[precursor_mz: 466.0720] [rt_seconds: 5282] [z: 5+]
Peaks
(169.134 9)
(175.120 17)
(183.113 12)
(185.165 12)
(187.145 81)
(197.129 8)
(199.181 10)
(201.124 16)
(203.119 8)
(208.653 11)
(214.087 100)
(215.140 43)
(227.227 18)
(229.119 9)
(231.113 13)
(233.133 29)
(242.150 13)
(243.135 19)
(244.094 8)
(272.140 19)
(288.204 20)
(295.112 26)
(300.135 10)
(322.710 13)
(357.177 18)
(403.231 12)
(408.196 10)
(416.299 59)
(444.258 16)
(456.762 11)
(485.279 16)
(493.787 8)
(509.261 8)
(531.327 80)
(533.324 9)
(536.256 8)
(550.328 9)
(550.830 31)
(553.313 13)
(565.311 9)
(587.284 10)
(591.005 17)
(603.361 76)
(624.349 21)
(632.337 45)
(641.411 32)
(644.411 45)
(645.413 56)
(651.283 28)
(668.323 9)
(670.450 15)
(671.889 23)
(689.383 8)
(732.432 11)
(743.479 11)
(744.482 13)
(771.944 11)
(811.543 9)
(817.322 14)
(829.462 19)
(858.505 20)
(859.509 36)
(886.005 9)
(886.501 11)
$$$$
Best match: TLLEVLDSLHPPVRN[+0.9840]AGKPLR, probability 0.85; alternatively other, probability 0.15
PTMs: deamidation on N15
Molecular formula: C104H176N30O30
Mass error: +2.9 ppm
Bond coverage: 9 of 20
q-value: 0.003
Protein match: Elongation factor 1-alpha (eef1a1l3, Q7ZWA1)
Location: 252-272
Organism: Danio rerio
Precursor neutral mass: 2325.324 Da
Ions assigned: 175.120 -> y(1), 288.204 -> y(2), 641.411 -> y(6), 603.361 -> y(11)(2+), 671.889 -> y(12)(2+), 771.944 -> y(14)(2+), 829.462 -> y(15)(2+), 553.313 -> y(15)(3+), 886.005 -> y(16)(2+), 591.005 -> y(16)(3+), 215.140 -> b(2), 197.129 -> b(2)-H2O, 187.145 -> a(2), 244.094 -> N[+0.9840]AG internal, 565.311 -> PPVRN[+0.9840] internal, 886.501 -> y(16)(2+) 13C

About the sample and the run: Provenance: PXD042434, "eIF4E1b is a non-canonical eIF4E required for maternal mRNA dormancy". Organism(s): Danio rerio. Proteins were subjected to digestion with trypsin. Fragmentation by HCD.